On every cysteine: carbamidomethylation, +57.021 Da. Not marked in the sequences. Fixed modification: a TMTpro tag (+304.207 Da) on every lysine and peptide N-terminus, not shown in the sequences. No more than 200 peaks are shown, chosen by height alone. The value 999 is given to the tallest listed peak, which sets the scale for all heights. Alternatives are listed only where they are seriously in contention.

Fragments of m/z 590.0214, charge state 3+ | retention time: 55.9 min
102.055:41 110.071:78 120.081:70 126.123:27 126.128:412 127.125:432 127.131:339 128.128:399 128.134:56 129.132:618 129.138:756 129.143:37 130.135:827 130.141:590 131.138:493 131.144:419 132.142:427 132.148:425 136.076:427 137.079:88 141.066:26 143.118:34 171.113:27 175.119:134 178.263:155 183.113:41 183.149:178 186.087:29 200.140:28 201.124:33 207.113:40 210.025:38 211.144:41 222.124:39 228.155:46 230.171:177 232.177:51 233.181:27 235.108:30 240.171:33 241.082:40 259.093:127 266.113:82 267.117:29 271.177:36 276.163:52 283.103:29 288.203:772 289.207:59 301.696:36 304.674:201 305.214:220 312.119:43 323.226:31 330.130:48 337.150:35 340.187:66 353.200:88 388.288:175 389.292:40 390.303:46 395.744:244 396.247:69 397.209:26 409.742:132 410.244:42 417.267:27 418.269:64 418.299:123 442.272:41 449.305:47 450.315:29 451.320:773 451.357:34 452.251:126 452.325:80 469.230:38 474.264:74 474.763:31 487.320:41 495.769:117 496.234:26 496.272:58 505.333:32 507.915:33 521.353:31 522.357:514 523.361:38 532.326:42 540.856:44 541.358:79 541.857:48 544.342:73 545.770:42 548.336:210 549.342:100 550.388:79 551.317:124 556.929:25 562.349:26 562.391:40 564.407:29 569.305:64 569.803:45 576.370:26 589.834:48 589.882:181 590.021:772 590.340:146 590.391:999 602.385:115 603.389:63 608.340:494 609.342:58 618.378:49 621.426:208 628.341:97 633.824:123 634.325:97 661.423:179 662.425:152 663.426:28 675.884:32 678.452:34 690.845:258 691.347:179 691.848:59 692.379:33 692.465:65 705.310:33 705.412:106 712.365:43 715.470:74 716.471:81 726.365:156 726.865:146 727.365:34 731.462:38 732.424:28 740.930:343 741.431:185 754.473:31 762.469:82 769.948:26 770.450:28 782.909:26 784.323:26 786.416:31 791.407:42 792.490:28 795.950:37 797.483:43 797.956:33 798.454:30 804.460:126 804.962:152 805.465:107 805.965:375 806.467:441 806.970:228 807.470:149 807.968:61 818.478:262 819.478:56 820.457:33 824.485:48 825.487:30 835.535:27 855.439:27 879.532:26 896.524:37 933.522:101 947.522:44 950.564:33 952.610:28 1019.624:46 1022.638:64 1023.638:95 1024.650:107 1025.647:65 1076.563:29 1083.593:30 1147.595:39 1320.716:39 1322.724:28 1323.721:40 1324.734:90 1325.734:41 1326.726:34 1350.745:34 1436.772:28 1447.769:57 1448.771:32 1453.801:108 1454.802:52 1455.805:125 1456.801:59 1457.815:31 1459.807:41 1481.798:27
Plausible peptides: {"LSAELDKDLR": "very high"}
Modifications: only the fixed ones | Molecular formula: C65[13C]14H136N16[15N]4O24 | Calculated monoisotopic mass: 1767.0387 Da | Mass error: +2.0 ppm | Intensity explained: 39% | Backbone bonds with an ion: 8 of 9 | Protein: Vinexin (Sorbs3, Q9R1Z8) | Organism: Mus musculus | Measured neutral mass: 1767.042 Da | Order taken from the database: K7-D8
Annotated peaks: immonium E = 102.06; reporter ion = 126.12; reporter ion = 126.13; reporter ion = 127.13; reporter ion = 127.13; reporter ion = 128.13; reporter ion = 128.13; reporter ion = 129.13; reporter ion = 129.14; reporter ion = 129.14; reporter ion = 130.14; reporter ion = 130.14; reporter ion = 131.14; reporter ion = 131.14; reporter ion = 132.14; reporter ion = 132.15; y1 = 175.12; y2-NH3 = 271.18; y2 = 288.20; y2 13C = 289.21; intact tag = 305.21; a1 = 390.30; y4++ = 418.27; b1 = 418.30; b2-H2O = 487.32; b2 = 505.33; y6++ = 532.33; b3 = 576.37; precursor+++ = 590.02; y9++ = 675.88; b4 = 705.41; b8-NH3++ = 732.42; b8++ = 740.93; b8++ 13C = 741.43; y4 = 835.54; b6 = 933.52; y5 = 950.56; y9 = 1350.75

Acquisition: Sample: Mus musculus. Sample details: material: heart. The peptides come from proteins digested with trypsin. Instrument used: Orbitrap Fusion Lumos. Fragmentation used: HCD.